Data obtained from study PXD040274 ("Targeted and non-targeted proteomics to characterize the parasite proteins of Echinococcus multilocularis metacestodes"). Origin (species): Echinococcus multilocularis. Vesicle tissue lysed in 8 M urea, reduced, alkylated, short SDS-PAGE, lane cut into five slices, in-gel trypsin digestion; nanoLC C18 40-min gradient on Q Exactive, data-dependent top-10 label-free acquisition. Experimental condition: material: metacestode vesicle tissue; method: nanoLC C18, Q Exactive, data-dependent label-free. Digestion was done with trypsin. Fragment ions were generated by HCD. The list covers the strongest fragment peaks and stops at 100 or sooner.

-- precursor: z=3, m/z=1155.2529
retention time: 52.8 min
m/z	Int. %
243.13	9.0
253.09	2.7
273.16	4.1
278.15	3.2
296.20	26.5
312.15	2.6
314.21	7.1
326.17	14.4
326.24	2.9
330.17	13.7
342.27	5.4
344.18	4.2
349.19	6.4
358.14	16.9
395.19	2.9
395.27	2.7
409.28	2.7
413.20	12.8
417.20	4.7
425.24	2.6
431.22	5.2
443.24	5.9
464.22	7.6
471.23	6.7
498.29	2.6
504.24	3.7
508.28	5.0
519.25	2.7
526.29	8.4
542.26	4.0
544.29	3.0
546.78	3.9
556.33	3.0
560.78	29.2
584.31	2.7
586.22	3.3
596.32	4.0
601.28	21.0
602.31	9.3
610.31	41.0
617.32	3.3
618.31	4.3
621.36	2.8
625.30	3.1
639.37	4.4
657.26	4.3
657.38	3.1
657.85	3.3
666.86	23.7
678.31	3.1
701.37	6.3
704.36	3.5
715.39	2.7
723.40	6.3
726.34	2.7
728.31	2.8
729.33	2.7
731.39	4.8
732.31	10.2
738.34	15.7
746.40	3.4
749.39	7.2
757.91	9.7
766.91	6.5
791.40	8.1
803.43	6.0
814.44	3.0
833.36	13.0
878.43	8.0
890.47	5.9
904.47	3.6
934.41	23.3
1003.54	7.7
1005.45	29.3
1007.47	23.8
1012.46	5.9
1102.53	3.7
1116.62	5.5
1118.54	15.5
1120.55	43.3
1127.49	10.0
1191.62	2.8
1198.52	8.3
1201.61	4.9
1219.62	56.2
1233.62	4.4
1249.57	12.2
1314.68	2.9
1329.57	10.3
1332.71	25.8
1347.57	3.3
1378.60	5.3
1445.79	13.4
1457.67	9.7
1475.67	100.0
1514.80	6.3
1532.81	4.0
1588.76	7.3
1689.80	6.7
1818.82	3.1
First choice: SELSGKFEELVLLSLETLPEMLATTMHDAMK
Match probability: 99%
Other contenders: none in contention
PTMs: none; Bond coverage: 26 of 30; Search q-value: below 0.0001; Taxon: Echinococcus multilocularis; Residues whose order the peaks leave open: S1-L3, G5-K6, M30-K31
Annotated peaks: 1475.67 is y(13); 1219.62 is b(11); 1120.55 is b(10); 610.31 is b(11) 2+; 1005.45 is y(9); 560.78 is b(10) 2+; 296.20 is int(LLS-H2O); 1332.71 is b(12); 1007.47 is b(9); 666.86 is b(12) 2+; 934.41 is y(8); 601.28 is y(5); 358.14 is int(PEM); 738.34 is y(13) 2+; 1118.54 is y(10); 326.17 is int(LET-H2O); 330.17 is b(3); 1445.79 is b(13); 833.36 is y(7); 1249.57 is y(11); 732.31 is y(6); 757.91 is b(14)-H2O 2+; 1457.67 is y(13)-H2O; 602.31 is b(6); 243.13 is int(EL); 878.43 is b(8); 464.22 is y(4); 1588.76 is y(14); 749.39 is b(7); 314.21 is int(LLS); 1689.80 is y(15); 471.23 is int(LPEM); 766.91 is b(14) 2+; 349.19 is y(3); 723.40 is b(13) 2+; 1514.80 is b(14)-H2O; 1378.60 is y(12); 431.22 is int(SLET); 1201.61 is b(11)-H2O; 417.20 is b(4); 344.18 is int(LET); 273.16 is int(SGK); 542.26 is int(PEMLA); 1532.81 is b(14); 504.24 is b(9) 2+; 657.85 is b(12)-H2O 2+; 278.15 is y(2); 1818.82 is y(16); 814.44 is b(15)-H2O 2+; 1314.68 is b(12)-H2O; 326.24 is int(LVL); 1191.62 is a(11); 253.09 is int(HD); 729.33 is y(13)-H2O 2+; 519.25 is int(FEEL); 584.31 is b(6)-H2O; 312.15 is b(3)-H2O